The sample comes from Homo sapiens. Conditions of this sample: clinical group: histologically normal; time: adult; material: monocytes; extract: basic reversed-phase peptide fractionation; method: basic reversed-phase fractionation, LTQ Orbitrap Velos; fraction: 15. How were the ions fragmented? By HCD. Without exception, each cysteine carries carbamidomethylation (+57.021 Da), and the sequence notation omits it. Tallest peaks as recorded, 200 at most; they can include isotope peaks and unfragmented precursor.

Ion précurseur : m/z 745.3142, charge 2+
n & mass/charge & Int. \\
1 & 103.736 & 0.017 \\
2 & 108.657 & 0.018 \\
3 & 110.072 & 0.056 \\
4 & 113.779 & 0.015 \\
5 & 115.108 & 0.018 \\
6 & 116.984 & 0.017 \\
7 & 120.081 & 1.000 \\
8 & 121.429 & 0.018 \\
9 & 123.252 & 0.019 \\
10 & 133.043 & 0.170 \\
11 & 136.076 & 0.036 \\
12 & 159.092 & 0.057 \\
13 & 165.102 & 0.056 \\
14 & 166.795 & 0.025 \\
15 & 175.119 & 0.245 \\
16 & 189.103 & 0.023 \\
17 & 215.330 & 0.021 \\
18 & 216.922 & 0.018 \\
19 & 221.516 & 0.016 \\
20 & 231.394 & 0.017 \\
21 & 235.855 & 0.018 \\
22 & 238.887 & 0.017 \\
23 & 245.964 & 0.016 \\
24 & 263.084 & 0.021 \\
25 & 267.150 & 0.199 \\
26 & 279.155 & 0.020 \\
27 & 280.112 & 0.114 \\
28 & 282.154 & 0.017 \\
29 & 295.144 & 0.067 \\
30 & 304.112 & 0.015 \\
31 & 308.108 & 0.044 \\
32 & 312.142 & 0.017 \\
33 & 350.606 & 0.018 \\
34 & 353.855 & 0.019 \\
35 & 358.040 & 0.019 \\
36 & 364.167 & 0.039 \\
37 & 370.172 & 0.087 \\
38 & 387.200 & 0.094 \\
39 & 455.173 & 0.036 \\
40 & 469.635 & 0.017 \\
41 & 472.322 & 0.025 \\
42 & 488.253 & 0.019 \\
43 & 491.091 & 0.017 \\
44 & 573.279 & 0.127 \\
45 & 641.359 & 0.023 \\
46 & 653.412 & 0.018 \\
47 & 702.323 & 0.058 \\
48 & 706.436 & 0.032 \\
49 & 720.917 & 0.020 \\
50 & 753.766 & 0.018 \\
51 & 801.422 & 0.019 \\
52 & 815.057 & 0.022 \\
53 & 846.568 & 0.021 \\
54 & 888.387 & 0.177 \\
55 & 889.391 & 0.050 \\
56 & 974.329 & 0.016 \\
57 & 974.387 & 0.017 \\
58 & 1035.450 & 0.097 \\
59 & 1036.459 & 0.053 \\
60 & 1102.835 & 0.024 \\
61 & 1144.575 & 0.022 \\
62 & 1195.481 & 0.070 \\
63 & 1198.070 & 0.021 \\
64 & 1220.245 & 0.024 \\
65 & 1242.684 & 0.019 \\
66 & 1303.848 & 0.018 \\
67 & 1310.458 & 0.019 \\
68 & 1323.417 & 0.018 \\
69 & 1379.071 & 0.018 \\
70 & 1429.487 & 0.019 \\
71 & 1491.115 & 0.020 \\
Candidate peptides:
1. FFCFGEEWPDR, probability 99%
Molecular formula: C70H88N16O19S
Precursor error: +0.4 ppm
Matched intensity: 71%
Bond coverage: 7 of 10
Measured neutral mass: 1488.614 Da
Stretches of unproven order: G5-E6, P9-D10
Peak assignments:
| m/z | ion |
|---|---|
| 120.081 | F immonium |
| 175.119 | y1 |
| 267.150 | a2 |
| 888.387 | y7 |
| 133.043 | C(cam) immonium |
| 573.279 | y4 |
| 280.112 | int FC-CO |
| 1035.450 | y8 |
| 387.200 | y3 |
| 370.172 | y3-NH3 |
| 1195.481 | y9 |
| 295.144 | b2 |
| 702.323 | y5 |
| 159.092 | W immonium |
| 1036.459 | y8 isotope |
| 889.391 | y7 isotope |
| 308.108 | int FC |
| 455.173 | b3 |